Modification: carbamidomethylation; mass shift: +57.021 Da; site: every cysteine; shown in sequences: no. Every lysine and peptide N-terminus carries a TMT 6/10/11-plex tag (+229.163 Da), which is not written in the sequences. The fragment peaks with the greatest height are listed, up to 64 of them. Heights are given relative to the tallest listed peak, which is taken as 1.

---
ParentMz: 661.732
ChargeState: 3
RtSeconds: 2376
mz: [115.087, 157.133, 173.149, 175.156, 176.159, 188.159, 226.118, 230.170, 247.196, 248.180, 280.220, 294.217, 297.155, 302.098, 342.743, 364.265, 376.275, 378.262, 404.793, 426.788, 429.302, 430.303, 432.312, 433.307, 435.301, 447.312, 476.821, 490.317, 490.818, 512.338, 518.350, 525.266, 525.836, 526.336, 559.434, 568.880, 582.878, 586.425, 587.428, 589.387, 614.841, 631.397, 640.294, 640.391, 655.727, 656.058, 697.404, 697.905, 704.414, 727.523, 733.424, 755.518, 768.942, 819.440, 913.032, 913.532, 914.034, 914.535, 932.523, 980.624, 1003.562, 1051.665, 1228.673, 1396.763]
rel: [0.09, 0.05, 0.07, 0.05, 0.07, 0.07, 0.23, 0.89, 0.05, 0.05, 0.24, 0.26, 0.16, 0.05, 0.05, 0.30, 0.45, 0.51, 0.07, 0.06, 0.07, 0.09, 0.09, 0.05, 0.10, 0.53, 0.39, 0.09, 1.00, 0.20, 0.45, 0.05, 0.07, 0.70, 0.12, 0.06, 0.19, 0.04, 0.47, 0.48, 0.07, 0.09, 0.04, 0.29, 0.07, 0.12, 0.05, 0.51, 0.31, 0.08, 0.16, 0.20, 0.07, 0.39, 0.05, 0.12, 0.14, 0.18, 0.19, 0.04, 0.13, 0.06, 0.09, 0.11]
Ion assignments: 376.275 y1 +K, 447.312 y2 +A, 518.350 y3 +A, 589.387 y4 +A, 704.414 y5 +D, 819.440 y6 +D, 932.523 y7 +L, 1003.562 y8 +A, 1228.673 y10 +PQ, 614.841 y10(2+), 1396.763 y12 +PA, 587.428 b1 +K, 294.217 b1(2+), 342.743 b2(2+) +P, 755.518 b3 +A, 378.262 b3(2+), 426.788 b4(2+) +P, 980.624 b5 +Q, 490.818 b5(2+), 1051.665 b6 +A, 526.336 b6(2+), 582.878 b7(2+) +L, 640.391 b8(2+) +D, 697.905 b9(2+) +D, 733.424 b10(2+) +A, 768.942 b11(2+) +A, 429.302 y2-18, 559.434 a1, 727.523 a3, 655.727 p-18(3+), 656.058 p-17(3+), 226.118 internal PQ, 297.155 internal APQ, 302.098 internal DDA, 525.266 internal PQALD, 640.294 internal PQALDD, 230.170 intact tag
Likeliest peptide: KPAPQALDDAAAK
Est. probability: 0.99
Next best: nothing close
Elemental formula: C80[13C]12H154N19[15N]3O25
Theoretical neutral mass: 1982.1769 Da
Backbone bonds with an ion: 12 of 12
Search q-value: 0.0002
Organism: Oreochromis niloticus
Observed mass: 1982.174 Da

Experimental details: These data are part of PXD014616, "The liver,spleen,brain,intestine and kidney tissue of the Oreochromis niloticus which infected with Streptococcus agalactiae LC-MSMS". Sample: Oreochromis niloticus niloticus. Sample conditions: fraction: 10. The digestion used trypsin. Spectra from Q Exactive, fragmentation method HCD.